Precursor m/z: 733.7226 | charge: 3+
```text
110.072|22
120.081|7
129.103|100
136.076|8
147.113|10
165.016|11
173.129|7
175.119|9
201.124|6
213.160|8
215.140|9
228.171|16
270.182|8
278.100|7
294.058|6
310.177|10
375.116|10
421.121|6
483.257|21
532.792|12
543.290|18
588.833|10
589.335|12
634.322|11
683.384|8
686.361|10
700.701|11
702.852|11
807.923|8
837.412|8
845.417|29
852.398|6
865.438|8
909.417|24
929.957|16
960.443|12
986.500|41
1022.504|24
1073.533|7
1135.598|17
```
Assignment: VKLEDSGVHVIIGGHDSPSPR
Estimated probability: 0.99
Chemical formula: C95H155N29O31
Calculated monoisotopic mass: 2198.1444 Da
Mass error: +0.7 ppm
Matched intensity: 48%
Protein match: Queuosine-tRNA galactosyltransferase (B3GNTL1, Q67FW5)
Organism: Homo sapiens
Observed mass: 2198.146 Da
Order not shown by the fragments: S6-V8, G14-D16, S17-P20
Labelled peaks: 175.12 is y1, 543.29 is y5, 852.40 is y8, 909.42 is y9, 1022.50 is y10, 1135.60 is y11, 686.36 is y13 2+, 807.92 is y16 2+, 865.44 is y17 2+, 929.96 is y18 2+, 986.50 is y19 2+, 700.70 is y20 3+, 228.17 is b2, 483.26 is b9 2+, 532.79 is b10 2+, 589.34 is b11 2+, 213.16 is int VI, 110.07 is imm. H

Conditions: Organism(s): Homo sapiens. Conditions of this sample: material: bladder tissue; method: LC-MS/MS, Q Exactive HF. Digestion was done with trypsin. Fragmentation method: HCD.